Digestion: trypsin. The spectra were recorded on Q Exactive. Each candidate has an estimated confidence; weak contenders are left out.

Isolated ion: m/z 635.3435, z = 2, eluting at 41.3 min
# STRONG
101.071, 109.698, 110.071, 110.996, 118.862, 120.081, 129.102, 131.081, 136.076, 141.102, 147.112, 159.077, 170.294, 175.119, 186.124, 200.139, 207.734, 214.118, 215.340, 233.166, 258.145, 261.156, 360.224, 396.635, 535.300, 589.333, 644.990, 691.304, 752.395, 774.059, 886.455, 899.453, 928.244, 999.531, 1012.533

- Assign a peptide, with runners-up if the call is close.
  1. TGVLFYTQVNK [firm]

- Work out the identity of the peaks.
  101.07: immonium Q
120.08: immonium F
129.10: y1-H2O+
131.08: a2+
136.08: immonium Y
147.11: y1+
159.08: b2+
186.12: internal VN-CO
214.12: internal VN
258.15: b3+
261.16: y2+
360.22: y3+
589.33: y5+
752.40: y6+
899.45: y7+
1012.53: y8+

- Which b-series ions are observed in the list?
  b2 and b3.

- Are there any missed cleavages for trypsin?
  Count: 0.

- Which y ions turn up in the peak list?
  y1, y2, y3, y5, y6, y7 and y8.